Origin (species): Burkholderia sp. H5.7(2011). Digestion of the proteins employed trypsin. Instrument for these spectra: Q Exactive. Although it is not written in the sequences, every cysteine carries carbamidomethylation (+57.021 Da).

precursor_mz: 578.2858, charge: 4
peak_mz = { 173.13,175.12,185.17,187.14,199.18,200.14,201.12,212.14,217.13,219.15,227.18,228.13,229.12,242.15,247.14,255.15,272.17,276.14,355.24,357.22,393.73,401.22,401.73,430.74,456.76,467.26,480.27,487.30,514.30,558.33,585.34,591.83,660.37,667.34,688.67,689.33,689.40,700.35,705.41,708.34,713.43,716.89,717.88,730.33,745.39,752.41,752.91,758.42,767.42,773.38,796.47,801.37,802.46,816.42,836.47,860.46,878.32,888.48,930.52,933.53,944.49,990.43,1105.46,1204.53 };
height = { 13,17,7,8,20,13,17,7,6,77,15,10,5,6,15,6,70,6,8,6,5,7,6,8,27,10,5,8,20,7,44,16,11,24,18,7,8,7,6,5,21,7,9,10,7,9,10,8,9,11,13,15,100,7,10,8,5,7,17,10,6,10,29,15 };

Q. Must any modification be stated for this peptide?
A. Yes. Mods: oxidation on M13.

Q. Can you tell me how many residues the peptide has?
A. Residues: 19.

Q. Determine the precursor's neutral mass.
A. 2309.114 Da, calculated as (m/z − 1.00728) × 4.

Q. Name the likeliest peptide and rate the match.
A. FVNIDRDNFDDVM[Oxidation]KAIEPR
Confidence in the match: 99%

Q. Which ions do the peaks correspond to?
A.
219.15 → a2
272.17 → y2
585.34 → y5
713.43 → y6
514.30 → y4
688.67 → y17^3+
175.12 → y1
247.14 → b2
796.47 → y7-CH4SO
860.46 → y7
430.74 → y7^2+
401.22 → y3
255.15 → y2-NH3
357.22 → y6^2+
480.27 → y8^2+

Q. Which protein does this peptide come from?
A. Type VI secretion system contractile sheath small subunit (DM43_6206, A0AA88ZC04, Burkholderia cepacia), residues 62 to 80 (not unique: other genes encoding it, 7).

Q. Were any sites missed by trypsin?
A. Missed cleavages: 2; C-terminal to R6 and K14.

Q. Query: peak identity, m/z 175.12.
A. Assignment for m/z 175.12: y1, i.e. the last residue (R), charge 1+.

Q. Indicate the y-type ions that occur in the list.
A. y1, y2, y3, y4, y5, y6, y7, y8 and y17.